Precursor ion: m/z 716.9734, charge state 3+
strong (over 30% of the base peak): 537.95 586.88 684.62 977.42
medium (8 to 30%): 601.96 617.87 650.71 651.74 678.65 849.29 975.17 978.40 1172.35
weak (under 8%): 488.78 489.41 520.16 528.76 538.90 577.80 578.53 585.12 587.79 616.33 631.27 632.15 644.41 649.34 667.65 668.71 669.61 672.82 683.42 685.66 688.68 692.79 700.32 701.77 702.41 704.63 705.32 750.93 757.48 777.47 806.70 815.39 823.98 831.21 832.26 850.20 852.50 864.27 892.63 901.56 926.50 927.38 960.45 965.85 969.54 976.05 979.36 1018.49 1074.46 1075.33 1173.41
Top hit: LSFGDESLKPPPS(ph)PGSMS(ph)R
Certainty: low, 50%
Other candidates: LSFGDESLKPPPS(ph)PGS(ph)MSR (low, 40%)
The site of the modification is ambiguous.
Neutral mass: 2147.898 Da
Ions assigned (first sequence): {"520.16": "b5+", "537.95": "b10++ or y9++", "586.88": "y10++", "601.96": "y11-H3PO4++", "616.33": "y6-H3PO4+", "617.87": "y17-H3PO4+++", "649.34": "b6+", "650.71": "y11++", "684.62": "prec-H3PO4+++", "701.77": "y13-H3PO4++", "750.93": "y13++", "815.39": "y14++", "823.98": "y15-H3PO4++", "849.29": "b8+", "850.20": "b8+ 13C", "852.50": "y16-H3PO4++", "975.17": "y17++", "977.42": "b9+", "1018.49": "y18++", "1075.33": "y9+", "1172.35": "y10+", "1173.41": "y10+ 13C"}

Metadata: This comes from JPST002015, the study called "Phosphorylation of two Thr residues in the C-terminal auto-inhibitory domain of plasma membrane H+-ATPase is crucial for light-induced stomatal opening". The sample was sourced from Arabidopsis thaliana. The sample: material: guard cell protoplasts; extract: phosphopeptides (HAMMOC enrichment). The peptides come from proteins digested with trypsin. Measurements were performed with LTQ Orbitrap as the instrument. MS2 resolution: low (0.5 m/z tolerance).